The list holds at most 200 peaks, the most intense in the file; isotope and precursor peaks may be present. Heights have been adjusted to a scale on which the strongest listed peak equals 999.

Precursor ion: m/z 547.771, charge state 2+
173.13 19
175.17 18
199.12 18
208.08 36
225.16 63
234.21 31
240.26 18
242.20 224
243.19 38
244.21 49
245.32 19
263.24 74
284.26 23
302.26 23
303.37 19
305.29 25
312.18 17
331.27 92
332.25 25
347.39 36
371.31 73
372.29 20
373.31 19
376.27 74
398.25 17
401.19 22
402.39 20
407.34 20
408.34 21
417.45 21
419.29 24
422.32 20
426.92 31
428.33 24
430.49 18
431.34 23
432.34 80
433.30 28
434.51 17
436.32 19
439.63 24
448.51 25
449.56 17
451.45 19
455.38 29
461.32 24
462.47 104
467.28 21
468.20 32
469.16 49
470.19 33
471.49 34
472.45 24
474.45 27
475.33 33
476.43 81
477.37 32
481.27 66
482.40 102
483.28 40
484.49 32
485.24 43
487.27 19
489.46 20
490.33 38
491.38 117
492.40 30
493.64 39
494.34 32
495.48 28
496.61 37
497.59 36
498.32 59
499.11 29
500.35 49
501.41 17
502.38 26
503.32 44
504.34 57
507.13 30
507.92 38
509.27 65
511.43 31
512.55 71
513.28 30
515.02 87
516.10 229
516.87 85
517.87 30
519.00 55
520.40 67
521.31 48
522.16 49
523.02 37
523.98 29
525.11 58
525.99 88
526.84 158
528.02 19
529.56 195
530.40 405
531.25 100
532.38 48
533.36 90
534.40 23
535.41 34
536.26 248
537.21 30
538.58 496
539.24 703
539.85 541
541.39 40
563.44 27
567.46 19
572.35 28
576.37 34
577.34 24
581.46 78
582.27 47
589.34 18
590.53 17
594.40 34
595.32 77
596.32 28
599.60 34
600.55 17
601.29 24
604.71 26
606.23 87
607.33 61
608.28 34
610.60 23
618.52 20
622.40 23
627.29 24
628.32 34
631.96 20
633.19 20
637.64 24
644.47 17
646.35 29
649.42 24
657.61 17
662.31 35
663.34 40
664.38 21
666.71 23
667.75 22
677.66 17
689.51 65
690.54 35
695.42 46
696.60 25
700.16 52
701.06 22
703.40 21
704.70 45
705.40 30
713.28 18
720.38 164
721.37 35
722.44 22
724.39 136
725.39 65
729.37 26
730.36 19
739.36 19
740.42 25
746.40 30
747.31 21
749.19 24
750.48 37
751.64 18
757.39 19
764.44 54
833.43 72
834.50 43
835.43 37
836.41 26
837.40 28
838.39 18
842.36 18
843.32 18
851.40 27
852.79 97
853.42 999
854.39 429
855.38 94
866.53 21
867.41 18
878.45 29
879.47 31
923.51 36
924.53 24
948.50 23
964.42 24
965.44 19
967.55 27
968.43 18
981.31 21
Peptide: LQEEYTSPK, 0.99
Elemental formula: C48H75N11O18; Observed mass: 1093.527 Da
What each peak is: [(225.16, "b2-NH3"), (242.20, "b2"), (244.21, "y2"), (331.27, "y3"), (371.31, "b3"), (372.29, "b3 iso1"), (432.34, "y4"), (433.30, "y4 iso1"), (482.40, "b4-H2O or y8-H2O^2"), (491.38, "y8^2"), (500.35, "b4"), (501.41, "b4 iso1"), (539.24, "parent-H2O^2"), (663.34, "b5"), (664.38, "b5 iso1"), (724.39, "y6"), (725.39, "y6 iso1"), (764.44, "b6"), (851.40, "b7"), (853.42, "y7"), (854.39, "y7 iso1"), (948.50, "b8")]

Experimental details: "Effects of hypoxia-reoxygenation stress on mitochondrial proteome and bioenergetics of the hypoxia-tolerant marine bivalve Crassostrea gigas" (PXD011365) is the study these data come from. The sample was obtained from Magallana gigas. Conditions of this sample: material: gill mitochondria; extract: phosphoprotein-enriched mitochondrial proteins. The protease here was trypsin. Low-resolution MS/MS; allow 0.5 m/z on fragment masses.